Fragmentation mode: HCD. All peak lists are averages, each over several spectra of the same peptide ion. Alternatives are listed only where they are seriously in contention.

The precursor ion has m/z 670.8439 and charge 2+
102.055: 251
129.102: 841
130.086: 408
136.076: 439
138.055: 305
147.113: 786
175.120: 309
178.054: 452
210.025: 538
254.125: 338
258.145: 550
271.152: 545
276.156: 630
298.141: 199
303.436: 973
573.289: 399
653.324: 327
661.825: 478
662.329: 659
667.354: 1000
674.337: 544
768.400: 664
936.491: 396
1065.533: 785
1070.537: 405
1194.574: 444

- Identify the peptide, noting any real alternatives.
  - NRPAIDTPAEEK | high

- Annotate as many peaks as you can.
  667.354 = b6 | 129.102 = y1-H2O | 147.113 = y1 | 1065.533 = b10 | 768.400 = b7 | 662.329 = prec-NH3^2+ | 276.156 = y2 | 258.145 = y2-H2O | 271.152 = b2 | 674.337 = y6 | 1194.574 = b11 | 130.086 = y1-NH3 | 1070.537 = y10 | 573.289 = y5 | 936.491 = b9 | 254.125 = b2-NH3 | 102.055 = imm(E) | 298.141 = internal PAE

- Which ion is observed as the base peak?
  The signal at m/z 667.354 is annotated b6: the first 6 residues (NRPAID), charge 1+.

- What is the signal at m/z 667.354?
  The identity of the m/z 667.354 peak is b6: the first 6 residues (NRPAID), charge 1+.